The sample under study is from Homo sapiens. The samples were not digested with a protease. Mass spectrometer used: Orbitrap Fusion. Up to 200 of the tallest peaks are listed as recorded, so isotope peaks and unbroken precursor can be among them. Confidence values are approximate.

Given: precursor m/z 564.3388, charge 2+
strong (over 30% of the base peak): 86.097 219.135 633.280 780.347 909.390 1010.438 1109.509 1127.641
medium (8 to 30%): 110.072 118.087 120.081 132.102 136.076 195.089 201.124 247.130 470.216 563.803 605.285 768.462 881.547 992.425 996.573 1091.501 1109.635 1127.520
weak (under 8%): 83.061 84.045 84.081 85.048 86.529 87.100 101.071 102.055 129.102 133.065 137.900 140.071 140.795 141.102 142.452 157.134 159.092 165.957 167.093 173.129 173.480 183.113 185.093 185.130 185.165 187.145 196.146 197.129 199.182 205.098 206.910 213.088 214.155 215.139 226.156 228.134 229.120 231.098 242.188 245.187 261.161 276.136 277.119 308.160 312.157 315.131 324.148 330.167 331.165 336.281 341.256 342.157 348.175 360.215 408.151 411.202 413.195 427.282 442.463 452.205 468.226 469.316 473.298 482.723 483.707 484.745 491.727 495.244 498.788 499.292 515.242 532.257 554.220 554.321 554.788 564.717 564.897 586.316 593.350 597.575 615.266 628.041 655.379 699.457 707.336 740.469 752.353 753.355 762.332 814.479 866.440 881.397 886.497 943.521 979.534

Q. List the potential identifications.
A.
1. KLVQGELIDI | very strong, 99%

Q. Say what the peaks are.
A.
- y1 +I, 132.102
- y2 +D, 247.130
- y3 +I, 360.215
- y4 +L, 473.298
- y8, 886.497
- b2 +KL, 242.188
- b3 +V, 341.256
- b4 +Q, 469.316
- b6 +GE, 655.379
- b7 +L, 768.462
- b8 +I, 881.547
- b9 +D, 996.573
- b9++, 498.788
- y2-H2O, 229.120
- a7, 740.469
- Imm-E-H2O, 84.045
- Imm-K-NH3, 84.081
- Imm-L/I, 86.097
- Imm-Q, 101.071
- Imm-E, 102.055
- Imm-E-H2O 13C, 85.048
- Imm-L/I 13C, 87.100
Likely co-fragmented peptide: HGFAGYFETV (2+, m/z 564.26): y1 118.087, b2 195.089, y2 219.135, b3 342.157, y3 348.175, b4 413.195, b5 470.216, y4 495.244, b6 633.280, b7 780.347, b8 909.390, b9 1010.438